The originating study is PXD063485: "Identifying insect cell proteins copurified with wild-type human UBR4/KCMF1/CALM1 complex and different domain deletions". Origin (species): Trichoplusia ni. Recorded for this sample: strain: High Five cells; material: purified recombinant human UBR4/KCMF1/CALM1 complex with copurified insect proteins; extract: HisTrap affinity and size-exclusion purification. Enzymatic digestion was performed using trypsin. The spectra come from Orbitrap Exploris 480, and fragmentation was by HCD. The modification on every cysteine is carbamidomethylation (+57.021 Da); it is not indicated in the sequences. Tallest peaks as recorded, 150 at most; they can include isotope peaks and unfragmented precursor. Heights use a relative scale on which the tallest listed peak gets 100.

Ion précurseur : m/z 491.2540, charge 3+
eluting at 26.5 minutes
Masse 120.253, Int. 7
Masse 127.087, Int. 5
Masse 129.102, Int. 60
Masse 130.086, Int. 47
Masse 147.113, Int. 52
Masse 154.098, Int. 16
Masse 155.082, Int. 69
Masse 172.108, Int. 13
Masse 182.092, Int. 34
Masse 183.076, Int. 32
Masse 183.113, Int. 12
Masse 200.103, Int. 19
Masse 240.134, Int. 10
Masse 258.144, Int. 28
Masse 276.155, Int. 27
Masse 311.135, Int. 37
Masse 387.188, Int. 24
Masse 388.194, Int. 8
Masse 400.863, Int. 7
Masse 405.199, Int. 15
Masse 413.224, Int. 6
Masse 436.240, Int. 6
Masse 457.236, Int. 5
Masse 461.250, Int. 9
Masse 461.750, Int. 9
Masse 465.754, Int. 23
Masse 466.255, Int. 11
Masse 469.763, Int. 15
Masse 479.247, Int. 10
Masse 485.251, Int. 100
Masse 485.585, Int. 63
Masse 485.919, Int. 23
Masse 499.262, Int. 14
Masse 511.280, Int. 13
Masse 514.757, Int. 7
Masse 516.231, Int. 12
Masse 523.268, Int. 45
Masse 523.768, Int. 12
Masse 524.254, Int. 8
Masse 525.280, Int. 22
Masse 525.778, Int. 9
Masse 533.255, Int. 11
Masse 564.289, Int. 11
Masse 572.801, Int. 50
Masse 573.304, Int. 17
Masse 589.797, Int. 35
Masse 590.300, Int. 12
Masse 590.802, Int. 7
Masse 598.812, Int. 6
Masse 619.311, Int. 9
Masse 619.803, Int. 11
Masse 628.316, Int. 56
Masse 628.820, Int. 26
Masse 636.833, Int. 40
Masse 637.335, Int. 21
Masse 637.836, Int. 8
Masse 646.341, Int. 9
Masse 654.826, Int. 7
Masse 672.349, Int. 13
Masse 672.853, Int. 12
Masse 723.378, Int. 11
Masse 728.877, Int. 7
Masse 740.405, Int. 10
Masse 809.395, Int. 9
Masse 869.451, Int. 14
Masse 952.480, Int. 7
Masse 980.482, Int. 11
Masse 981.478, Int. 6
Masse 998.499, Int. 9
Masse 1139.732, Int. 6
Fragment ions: y1-H2O = 129.10, y1-NH3 = 130.09, y1 = 147.11, a2 = 172.11, b2-H2O = 182.09, b2-NH3 = 183.08, b2 = 200.10, y2-H2O = 258.14, y2 = 276.16, b3-NH3 = 311.14, y3-H2O = 387.19, y3-H2O iso1 = 388.19, y3 = 405.20, y7-NH3++ = 457.24, b8-H2O++ = 461.25, b8-H2O++ iso1 = 461.75, y7++ = 465.75, y7++ iso1 = 466.26, prec-H2O+++ = 485.25, prec-H2O+++ iso1 = 485.59, prec-H2O+++ iso2 = 485.92, internal QVDR = 499.26, y8-NH3++ = 514.76, y4-NH3 = 516.23, y8++ = 523.27, y8++ iso1 = 523.77, b9-H2O++ = 525.28, b9-H2O++ iso1 = 525.78, y4 = 533.26, y9-NH3++ = 564.29, y9++ = 572.80, y9++ iso1 = 573.30, b10-H2O++ = 589.80, b10-H2O++ iso1 = 590.30, b10-H2O++ iso2 = 590.80, y10-NH3++ = 628.32, y10-NH3++ iso1 = 628.82, y10++ = 636.83, y10++ iso1 = 637.34, y10++ iso2 = 637.84, y5 = 646.34, y11++ = 672.35, y11++ iso1 = 672.85, b7-NH3 = 809.40
Ranked matches:
1) QAQVDRQLQEEK	0.99
Molecular formula: C60H102N20O23
Monoisotopic mass: 1470.7427 Da
Explained intensity: 79%
Backbone bonds with an ion: 10 of 11
Protein match: Uncharacterized protein LOC113498336 (LOC113498336, A0A7E5W0R6)
Position in protein: 29-40
Protein's organism: Trichoplusia ni
Measured neutral mass: 1470.740 Da